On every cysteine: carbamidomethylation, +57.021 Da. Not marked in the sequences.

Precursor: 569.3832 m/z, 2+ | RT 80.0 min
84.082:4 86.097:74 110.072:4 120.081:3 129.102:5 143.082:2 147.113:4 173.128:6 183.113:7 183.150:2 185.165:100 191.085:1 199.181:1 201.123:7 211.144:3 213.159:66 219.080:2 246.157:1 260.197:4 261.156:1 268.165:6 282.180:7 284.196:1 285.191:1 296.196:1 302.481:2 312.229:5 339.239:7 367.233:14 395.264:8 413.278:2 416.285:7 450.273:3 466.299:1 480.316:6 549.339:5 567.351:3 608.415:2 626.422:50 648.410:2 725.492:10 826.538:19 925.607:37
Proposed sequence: VIVTVPLGVLK
Assignment confidence: 0.99
Could also be: none in contention
Modified residues: none | Molecular formula: C55H100N12O13 | Calculated mass: 1136.7533 Da | Explained intensity: 90% | Bond coverage: 7 of 10 | Precursor neutral mass: 1136.752 Da
Fragment matches:
84.082 4 imm(K-NH3)
86.097 74 imm(L/I)
110.072 4 unassigned
120.081 3 unassigned
129.102 5 y1-H2O
143.082 2 unassigned
147.113 4 y1
173.128 6 VT-CO internal
183.113 7 VT-H2O internal
183.150 2 PL-CO internal
185.165 100 a2
191.085 1 unassigned
199.181 1 unassigned
201.123 7 VT internal
211.144 3 PL internal
213.159 66 b2
219.080 2 unassigned
246.157 1 unassigned
260.197 4 y2
261.156 1 unassigned
268.165 6 PLG internal
282.180 7 unassigned
284.196 1 unassigned
285.191 1 unassigned
296.196 1 unassigned
302.481 2 unassigned
312.229 5 b3
339.239 7 unassigned
367.233 14 VPLG internal
395.264 8 b4-H2O
413.278 2 b4
416.285 7 y4
450.273 3 unassigned
466.299 1 unassigned
480.316 6 PLGVL internal
549.339 5 unassigned
567.351 3 unassigned
608.415 2 unassigned
626.422 50 y6
648.410 2 unassigned
725.492 10 y7
826.538 19 y8
925.607 37 y9

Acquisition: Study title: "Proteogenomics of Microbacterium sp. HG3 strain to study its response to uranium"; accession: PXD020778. Sample from Microbacterium sp. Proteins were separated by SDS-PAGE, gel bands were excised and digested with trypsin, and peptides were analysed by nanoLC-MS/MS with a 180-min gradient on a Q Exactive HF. Experimental condition: strain: HG3. Protein digestion was performed with trypsin. Which instrument? Q Exactive HF.